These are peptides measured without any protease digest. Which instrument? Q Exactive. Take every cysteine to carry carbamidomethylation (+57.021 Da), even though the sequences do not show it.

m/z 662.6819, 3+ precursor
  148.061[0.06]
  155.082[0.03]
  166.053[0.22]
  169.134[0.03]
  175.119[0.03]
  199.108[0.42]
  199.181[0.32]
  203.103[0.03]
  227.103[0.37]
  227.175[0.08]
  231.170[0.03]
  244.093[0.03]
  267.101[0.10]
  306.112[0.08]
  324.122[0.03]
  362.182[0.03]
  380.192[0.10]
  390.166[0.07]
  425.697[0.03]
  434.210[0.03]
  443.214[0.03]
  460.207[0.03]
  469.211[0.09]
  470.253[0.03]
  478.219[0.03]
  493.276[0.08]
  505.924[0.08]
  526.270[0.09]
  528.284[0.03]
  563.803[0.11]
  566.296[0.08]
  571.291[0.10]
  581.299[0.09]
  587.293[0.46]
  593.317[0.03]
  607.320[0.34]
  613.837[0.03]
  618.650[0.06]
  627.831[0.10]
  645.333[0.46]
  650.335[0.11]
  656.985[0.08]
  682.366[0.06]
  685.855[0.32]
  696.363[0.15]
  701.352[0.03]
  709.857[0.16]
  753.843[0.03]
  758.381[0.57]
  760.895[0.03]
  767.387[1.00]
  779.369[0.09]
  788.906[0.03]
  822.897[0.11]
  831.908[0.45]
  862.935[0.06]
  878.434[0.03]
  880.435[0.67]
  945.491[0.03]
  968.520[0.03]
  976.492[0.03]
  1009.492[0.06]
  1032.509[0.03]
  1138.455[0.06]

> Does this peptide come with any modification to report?
Negative.

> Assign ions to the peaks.
ion	m/z
y1 +E	148.061
y8^2	493.276
y10^2 +AE	593.317
y11^2 +N	650.335
y12^2 +A	685.855
y13^2 +Y	767.387
y14^2 +E	831.908
y15^2 +P	880.435
y15^3	587.293
b2 +LL	227.175
y2-18	227.103
y8-17	968.520
y13-18^2	758.381
y14-18^2	822.897
a2	199.181
int(PEY)	390.166

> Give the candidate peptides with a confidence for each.
LLPEYANAEIVRTRDPE (secure)